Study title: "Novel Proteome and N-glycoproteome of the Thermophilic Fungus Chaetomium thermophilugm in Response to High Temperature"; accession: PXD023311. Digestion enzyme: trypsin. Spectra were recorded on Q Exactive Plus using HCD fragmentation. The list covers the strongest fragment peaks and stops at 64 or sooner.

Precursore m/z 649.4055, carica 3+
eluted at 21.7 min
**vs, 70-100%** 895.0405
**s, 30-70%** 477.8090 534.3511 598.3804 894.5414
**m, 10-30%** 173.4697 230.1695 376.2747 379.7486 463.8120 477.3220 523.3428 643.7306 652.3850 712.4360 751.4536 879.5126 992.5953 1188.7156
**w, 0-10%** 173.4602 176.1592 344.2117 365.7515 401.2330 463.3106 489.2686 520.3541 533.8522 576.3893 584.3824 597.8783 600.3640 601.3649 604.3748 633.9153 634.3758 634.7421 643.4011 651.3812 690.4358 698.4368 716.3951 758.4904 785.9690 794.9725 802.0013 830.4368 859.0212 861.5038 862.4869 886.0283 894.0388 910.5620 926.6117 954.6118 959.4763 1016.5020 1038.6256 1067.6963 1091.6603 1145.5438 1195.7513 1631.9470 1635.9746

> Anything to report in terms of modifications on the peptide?
Yes. The peptide carries the following: a TMT 6/10/11-plex tag on the N-terminus, a TMT 6/10/11-plex tag on K3 and a TMT 6/10/11-plex tag on K11.

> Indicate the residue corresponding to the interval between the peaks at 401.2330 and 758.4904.
The interval measures 357.2574 and matches lysine (K) with a TMT 6/10/11-plex tag, residue mass 357.2579.

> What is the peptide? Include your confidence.
#1 [TMT6plex]-NGK[TMT6plex]PVIQVEFK[TMT6plex] | 0.99

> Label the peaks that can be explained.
[(230.1695, "tag ion"), (344.2117, "b1"), (376.2747, "y1"), (379.7486, "b3^2"), (401.2330, "b2"), (477.8090, "b5^2"), (523.3428, "y2"), (534.3511, "b6^2"), (598.3804, "b7^2"), (634.3758, "y3-H2O"), (643.4011, "parent-H2O^3"), (643.7306, "parent-NH3^3"), (652.3850, "y3"), (712.4360, "b9^2"), (751.4536, "y4"), (758.4904, "b3"), (785.9690, "b10^2"), (802.0013, "y10^2"), (861.5038, "y5-H2O"), (862.4869, "y5-NH3"), (879.5126, "y5"), (926.6117, "a5"), (954.6118, "b5"), (992.5953, "y6"), (1067.6963, "b6"), (1091.6603, "y7"), (1188.7156, "y8"), (1195.7513, "b7")]

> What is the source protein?
Heat shock protein 70-like protein (CTHT_0007430, G0RYP6, Chaetomium thermophilum), residues 96 to 106.

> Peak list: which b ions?
b1, b2, b3, b5, b6, b7, b9 and b10.

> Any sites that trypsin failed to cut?
The peptide contains none.

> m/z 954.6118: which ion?
That's b5 at m/z 954.6118, in other words the first 5 residues (NGKPV), charge 1+.